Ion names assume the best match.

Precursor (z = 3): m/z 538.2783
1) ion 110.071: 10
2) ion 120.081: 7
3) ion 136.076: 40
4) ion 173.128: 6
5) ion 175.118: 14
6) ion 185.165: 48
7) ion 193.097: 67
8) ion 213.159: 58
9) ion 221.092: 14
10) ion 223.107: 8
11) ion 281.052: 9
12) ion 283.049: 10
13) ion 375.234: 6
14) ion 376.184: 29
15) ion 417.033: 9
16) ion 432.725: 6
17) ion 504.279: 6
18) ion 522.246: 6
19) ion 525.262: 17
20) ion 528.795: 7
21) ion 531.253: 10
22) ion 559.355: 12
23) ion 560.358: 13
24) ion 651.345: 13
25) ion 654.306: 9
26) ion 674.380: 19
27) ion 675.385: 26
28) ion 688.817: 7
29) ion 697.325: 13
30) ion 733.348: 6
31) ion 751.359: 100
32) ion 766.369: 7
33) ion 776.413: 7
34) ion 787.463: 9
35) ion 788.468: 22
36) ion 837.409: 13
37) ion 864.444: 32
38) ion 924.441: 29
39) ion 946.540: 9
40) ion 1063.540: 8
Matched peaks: 136.076 imm. Y, 837.409 b7, 651.345 b6, 110.071 imm. H, 1063.540 y9, 223.107 a2, 776.413 y7
First choice: YSVSITWGGHHIQK
Match probability: 60%
Also possible: -

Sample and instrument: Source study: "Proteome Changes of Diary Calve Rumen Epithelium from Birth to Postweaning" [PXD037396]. Origin (species): Bos taurus. Sample details: strain: Holstein; material: rumen epithelium. Enzyme used for proteolysis: trypsin. Fragment spectra were generated by HCD and measured on Q Exactive HF.